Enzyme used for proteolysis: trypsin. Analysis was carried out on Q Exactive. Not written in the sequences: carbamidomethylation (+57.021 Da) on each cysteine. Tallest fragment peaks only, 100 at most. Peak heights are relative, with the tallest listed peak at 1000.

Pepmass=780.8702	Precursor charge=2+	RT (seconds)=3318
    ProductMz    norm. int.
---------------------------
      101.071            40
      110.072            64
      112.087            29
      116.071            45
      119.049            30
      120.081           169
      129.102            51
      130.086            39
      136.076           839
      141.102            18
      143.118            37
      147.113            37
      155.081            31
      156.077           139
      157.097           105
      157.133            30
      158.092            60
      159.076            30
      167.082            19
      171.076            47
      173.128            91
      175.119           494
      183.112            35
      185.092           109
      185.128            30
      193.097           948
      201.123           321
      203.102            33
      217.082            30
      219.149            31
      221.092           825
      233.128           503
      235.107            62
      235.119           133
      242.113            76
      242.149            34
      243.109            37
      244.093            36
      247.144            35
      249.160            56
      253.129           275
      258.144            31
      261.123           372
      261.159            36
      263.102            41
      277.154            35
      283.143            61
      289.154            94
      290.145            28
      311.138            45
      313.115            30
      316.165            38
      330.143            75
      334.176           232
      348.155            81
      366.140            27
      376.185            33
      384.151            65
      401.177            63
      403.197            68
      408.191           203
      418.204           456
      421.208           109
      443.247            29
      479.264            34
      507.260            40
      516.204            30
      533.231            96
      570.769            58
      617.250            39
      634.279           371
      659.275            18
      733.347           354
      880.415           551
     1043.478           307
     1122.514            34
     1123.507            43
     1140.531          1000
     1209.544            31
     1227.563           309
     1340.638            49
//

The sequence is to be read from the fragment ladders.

Precursor m/z = 780.8702, charge = 2+, neutral mass = 1559.726 Da.

From the C-terminus, the y series, with water plus one proton (19.018) as its origin:
y1 175.119: +156.101 = R
y2 290.145: +115.026 = D
y3 418.204: +128.059 = Q
y4 533.231: +115.027 = D
y5 634.279: +101.048 = T
y6 733.347: +99.068 = V
y7 880.415: +147.068 = F
y8 1043.478: +163.063 = Y
y9 1140.531: +97.053 = P
y10 1227.563: +87.032 = S
y11 1340.638: +113.075 = L/I
Step from the final y ion to the whole peptide (MH+): 220.10 = possibly G + Y (order not shown)

We read the b series from the N-terminus, starting from a proton (1.007):
b2 221.092: +220.085 = possibly G + Y (order not shown)
b3 334.176: +113.084 = L/I
b4 421.208: +87.032 = S

These steps get as far as [220.085 Da]LSPYFVTDQDR, leaving the gaps open. L stands for leucine or isoleucine, which have the same mass.

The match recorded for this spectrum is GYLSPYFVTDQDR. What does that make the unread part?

The gap of 220.085 is GY, calculated 220.085.
Total: 1559.726 Da calculated, 1559.726 Da from the precursor.

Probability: 0.99
Annotated peaks:
y1	175.119
y2	290.145
y3	418.204
y4	533.231
y5	634.279
y6	733.347
y7	880.415
y8	1043.478
y9	1140.531
y9 2+	570.769
y10	1227.563
y11	1340.638
b2	221.092
b3	334.176
b4	421.208
y1-NH3	158.092
y3-NH3	401.177
y4-NH3	516.204
y5-NH3	617.250
y9-H2O	1122.514
y9-NH3	1123.507
y10-H2O	1209.544
b3-H2O	316.165
b4-H2O	403.197
a2	193.097
SP-CO internal	157.097
SP-H2O internal	167.082
LS-CO internal	173.128
LS-H2O internal	183.112
SP internal	185.092
LS internal	201.123
TD internal	217.082
FV-CO internal	219.149
PY-CO internal	233.128
DQ internal	244.093
FV internal	247.144
YL-CO internal	249.160
PY internal	261.123
YL internal	277.154
YF-CO internal	283.143
YF internal	311.138
SPY-H2O internal	330.143
SPY internal	348.155
PYF internal	408.191
PYFV internal	507.260
immonium Q	101.071
immonium R-NH3	112.087
immonium F	120.081
immonium Y	136.076